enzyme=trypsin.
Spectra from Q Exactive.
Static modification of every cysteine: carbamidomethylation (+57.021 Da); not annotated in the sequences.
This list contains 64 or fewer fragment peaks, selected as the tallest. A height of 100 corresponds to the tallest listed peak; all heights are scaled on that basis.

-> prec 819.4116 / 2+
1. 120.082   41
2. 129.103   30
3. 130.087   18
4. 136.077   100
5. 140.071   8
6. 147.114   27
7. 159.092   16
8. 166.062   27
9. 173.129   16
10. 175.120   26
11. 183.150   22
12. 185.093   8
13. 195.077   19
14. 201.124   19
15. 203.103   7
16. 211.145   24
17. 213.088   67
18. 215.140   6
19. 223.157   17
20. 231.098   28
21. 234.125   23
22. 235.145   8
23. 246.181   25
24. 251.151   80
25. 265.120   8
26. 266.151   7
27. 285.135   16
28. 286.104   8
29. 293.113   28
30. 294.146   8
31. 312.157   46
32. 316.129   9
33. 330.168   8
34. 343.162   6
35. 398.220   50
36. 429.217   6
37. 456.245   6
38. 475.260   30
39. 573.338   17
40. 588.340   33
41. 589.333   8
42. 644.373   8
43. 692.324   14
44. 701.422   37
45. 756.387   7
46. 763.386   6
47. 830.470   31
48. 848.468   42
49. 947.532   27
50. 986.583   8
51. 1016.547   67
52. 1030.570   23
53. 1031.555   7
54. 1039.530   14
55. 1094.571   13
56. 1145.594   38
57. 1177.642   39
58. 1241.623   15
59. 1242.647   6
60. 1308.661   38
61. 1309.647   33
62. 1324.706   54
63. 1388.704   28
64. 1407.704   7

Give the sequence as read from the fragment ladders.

The precursor m/z of 819.4116 at charge 2+ translates to a neutral mass of 1636.809 Da.

Reading the y ions from the C-terminus, with water plus a proton (19.018) as the start:
y1 147.114: +128.096 = K
y2 246.181: +99.067 = V
y4 475.260: +229.079 = maybe D + N; order not shown
y5 588.340: +113.080 = L/I
y6 701.422: +113.082 = L/I
y7 830.470: +129.048 = E
y8 1016.547: +186.077 = W
y9 1145.594: +129.047 = E
y10 1308.661: +163.067 = Y
End of the y ladder to MH+: 329.15 = a gap (residues unknown)

For the b series, read from the N-terminus and start from a proton (1.007):
b2 231.098: +230.091 = maybe E + T, or M + V; order not shown
b3 330.168: +99.070 = V

What the steps support is [230.091]VYEWELL[229.079]VK; they leave the rest open. L = Leu or Ile.

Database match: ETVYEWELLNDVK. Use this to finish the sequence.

230.091: ET, 230.090 by calculation
229.079: ND, 229.070 by calculation
Whole peptide: calculated 1636.798 Da, measured 1636.809.

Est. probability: 99%
Interpreted peaks:
mz,ion
129.103,y_1-H2O
130.087,y_1-NH3
136.077,imm. Y
147.114,y_1
159.092,imm. W
173.129,TV-CO internal
201.124,TV internal
203.103,a_2
213.088,b_2-H2O
231.098,b_2
246.181,y_2
265.120,YE-CO internal
293.113,YE internal
312.157,b_3-H2O
316.129,EW internal
330.168,b_3
343.162,LND internal
429.217,WEL internal
456.245,LLND internal
475.260,y_4
588.340,y_5
701.422,y_6
830.470,y_7
1016.547,y_8
1145.594,y_9
1308.661,y_10
1407.704,y_11